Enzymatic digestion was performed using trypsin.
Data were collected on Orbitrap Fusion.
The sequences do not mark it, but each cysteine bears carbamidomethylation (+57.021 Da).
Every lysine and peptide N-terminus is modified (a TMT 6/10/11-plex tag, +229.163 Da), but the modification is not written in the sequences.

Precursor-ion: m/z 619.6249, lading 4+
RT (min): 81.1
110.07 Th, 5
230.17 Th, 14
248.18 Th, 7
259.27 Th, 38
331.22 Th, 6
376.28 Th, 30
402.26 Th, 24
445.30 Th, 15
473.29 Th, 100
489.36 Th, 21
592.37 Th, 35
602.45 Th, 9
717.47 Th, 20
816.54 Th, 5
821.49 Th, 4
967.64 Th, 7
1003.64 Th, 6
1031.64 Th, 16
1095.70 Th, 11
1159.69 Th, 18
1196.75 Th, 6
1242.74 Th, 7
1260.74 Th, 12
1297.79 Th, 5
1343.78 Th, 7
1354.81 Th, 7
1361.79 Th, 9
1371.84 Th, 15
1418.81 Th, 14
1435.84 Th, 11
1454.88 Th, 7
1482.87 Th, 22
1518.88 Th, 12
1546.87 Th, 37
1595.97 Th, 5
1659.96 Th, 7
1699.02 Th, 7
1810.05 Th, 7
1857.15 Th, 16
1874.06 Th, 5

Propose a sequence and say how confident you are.
- M[+15.9949]KSPIQTTGQLVDLIK (prob. 99%)

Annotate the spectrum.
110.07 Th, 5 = ?
230.17 Th, 14 = tag ion
248.18 Th, 7 = ?
259.27 Th, 38 = ?
331.22 Th, 6 = ?
376.28 Th, 30 = y1
402.26 Th, 24 = ?
445.30 Th, 15 = ?
473.29 Th, 100 = ?
489.36 Th, 21 = y2
592.37 Th, 35 = ?
602.45 Th, 9 = y3
717.47 Th, 20 = y4
816.54 Th, 5 = y5
821.49 Th, 4 = b3
967.64 Th, 7 = b5-CH4SO
1003.64 Th, 6 = a5
1031.64 Th, 16 = b5
1095.70 Th, 11 = b6-CH4SO
1159.69 Th, 18 = b6
1196.75 Th, 6 = b7-CH4SO
1242.74 Th, 7 = b7-H2O
1260.74 Th, 12 = b7
1297.79 Th, 5 = b8-CH4SO
1343.78 Th, 7 = b8-H2O
1354.81 Th, 7 = b9-CH4SO
1361.79 Th, 9 = b8
1371.84 Th, 15 = ?
1418.81 Th, 14 = b9
1435.84 Th, 11 = ?
1454.88 Th, 7 = ?
1482.87 Th, 22 = b10-CH4SO
1518.88 Th, 12 = a10
1546.87 Th, 37 = b10
1595.97 Th, 5 = ?
1659.96 Th, 7 = b11
1699.02 Th, 7 = ?
1810.05 Th, 7 = b13-CH4SO
1857.15 Th, 16 = ?
1874.06 Th, 5 = b13

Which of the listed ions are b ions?
b3, b5, b6, b7, b8, b9, b10, b11 and b13.

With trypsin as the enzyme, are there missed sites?
1 altogether: after K2.

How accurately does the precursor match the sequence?
Error in ppm: -1.8 (calculated m/z 619.6260).